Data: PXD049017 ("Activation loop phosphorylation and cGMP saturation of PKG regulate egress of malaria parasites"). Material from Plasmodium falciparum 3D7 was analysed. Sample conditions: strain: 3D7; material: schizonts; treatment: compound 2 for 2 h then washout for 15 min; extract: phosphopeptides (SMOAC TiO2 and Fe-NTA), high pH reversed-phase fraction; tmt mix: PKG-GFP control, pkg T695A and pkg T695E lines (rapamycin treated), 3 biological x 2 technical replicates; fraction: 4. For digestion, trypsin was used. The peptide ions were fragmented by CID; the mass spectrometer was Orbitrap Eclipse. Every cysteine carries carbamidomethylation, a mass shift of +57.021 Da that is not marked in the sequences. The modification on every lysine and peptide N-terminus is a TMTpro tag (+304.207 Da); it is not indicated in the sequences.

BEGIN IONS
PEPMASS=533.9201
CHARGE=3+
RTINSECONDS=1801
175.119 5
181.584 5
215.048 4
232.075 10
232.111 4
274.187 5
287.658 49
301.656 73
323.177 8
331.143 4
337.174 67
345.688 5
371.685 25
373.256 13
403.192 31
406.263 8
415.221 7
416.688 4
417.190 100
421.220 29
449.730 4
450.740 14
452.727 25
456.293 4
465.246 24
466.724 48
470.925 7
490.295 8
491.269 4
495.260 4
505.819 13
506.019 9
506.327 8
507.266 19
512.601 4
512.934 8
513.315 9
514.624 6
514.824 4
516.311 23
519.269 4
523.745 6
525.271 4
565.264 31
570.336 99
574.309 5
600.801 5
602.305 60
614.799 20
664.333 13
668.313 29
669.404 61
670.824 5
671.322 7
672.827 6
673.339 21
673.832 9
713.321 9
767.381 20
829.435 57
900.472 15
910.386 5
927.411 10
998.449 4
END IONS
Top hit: CHACVGGT[Phospho]VVR, probability 99%
Modifications: phosphorylation on T8
Elemental formula: C56[13C]7H108N19[15N]2O21PS2
Precursor error: +0.1 ppm
Intensity explained: 71%
Taxon: Plasmodium falciparum
Observed mass: 1598.738 Da
Peak assignments:
175.119 y1
232.075 int(AC)
274.187 y2
301.656 b2^2
331.143 int(ACV)
337.174 b3^2
373.256 y3
415.221 y8-98^2
417.190 b4^2
450.740 y9-98^2
456.293 y4-98
465.246 b1
466.724 b5^2
513.315 y5-98
519.269 y10-98^2
523.745 b7^2
565.264 b8-98^2
570.336 y6-98
574.309 a2
602.305 b2
614.799 b9-98^2
664.333 b10-98^2
668.313 y6
669.404 y7-98
673.339 b3
713.321 b10^2
767.381 y7
829.435 y8-98
900.472 y9-98
910.386 y8-17
927.411 y8
998.449 y9